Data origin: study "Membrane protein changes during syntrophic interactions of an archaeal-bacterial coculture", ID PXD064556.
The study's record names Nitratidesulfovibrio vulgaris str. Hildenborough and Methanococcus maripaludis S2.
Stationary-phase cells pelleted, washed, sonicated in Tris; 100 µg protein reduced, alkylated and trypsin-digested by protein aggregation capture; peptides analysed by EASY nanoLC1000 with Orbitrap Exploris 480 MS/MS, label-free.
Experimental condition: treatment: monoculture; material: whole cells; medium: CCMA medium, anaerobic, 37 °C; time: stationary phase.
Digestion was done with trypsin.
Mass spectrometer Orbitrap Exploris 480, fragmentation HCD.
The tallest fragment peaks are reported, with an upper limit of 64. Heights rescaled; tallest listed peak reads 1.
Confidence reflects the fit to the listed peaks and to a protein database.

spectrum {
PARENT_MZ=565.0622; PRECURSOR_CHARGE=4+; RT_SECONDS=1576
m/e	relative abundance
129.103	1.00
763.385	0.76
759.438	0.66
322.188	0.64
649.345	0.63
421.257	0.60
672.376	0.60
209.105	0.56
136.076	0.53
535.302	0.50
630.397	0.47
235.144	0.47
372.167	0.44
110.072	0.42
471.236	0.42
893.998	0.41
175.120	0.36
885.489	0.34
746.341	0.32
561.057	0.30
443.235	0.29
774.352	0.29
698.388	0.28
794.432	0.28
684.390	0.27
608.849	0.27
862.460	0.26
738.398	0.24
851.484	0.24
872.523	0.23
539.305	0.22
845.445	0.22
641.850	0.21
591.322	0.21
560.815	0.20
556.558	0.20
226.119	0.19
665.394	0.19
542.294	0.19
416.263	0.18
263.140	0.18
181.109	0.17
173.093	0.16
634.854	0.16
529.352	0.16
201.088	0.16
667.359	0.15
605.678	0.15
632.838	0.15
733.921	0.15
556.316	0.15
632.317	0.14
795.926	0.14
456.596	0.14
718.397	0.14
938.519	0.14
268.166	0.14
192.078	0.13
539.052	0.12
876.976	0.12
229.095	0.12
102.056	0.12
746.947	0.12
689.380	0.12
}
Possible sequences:
1. VYAHPVALSKDTLVNNNVFR | 99%
Precursor mass error: +8.0 ppm
Share of listed intensity explained: 53%
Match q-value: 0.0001
Protein: Glutamate N-acetyltransferase (argJ, P62065)
Taxon: Methanococcus maripaludis
Order taken from the database: V1-Y2, A3-H4, P5-V6, K10-D11
Peak identities: 175.12 -> y1; 322.19 -> y2; 421.26 -> y3; 535.30 -> y4; 649.35 -> y5; 763.39 -> y6; 862.46 -> y7; 894.00 -> y16(2+); 263.14 -> b2; 471.24 -> b4; 667.36 -> b6; 738.40 -> b7; 851.48 -> b8; 938.52 -> b9; 591.32 -> b11(2+); 641.85 -> b12(2+); 698.39 -> b13(2+); 632.32 -> y5-NH3; 885.49 -> y16-NH3(2+); 632.84 -> b12-H2O(2+); 689.38 -> b13-H2O(2+); 235.14 -> a2; 181.11 -> internal-AH-CO; 209.11 -> internal-AH; 229.10 -> internal-NN; 268.17 -> internal-PVA; 372.17 -> internal-YAH; 110.07 -> imm(H); 136.08 -> imm(Y)
Probable co-eluting peptide: NKAEVKEELSEKIETLQLR/4 at m/z 565.07, with 416.26 -> y3; 529.35 -> y4; 542.29 -> b5; 630.40 -> y5; 759.44 -> y6; 872.52 -> y7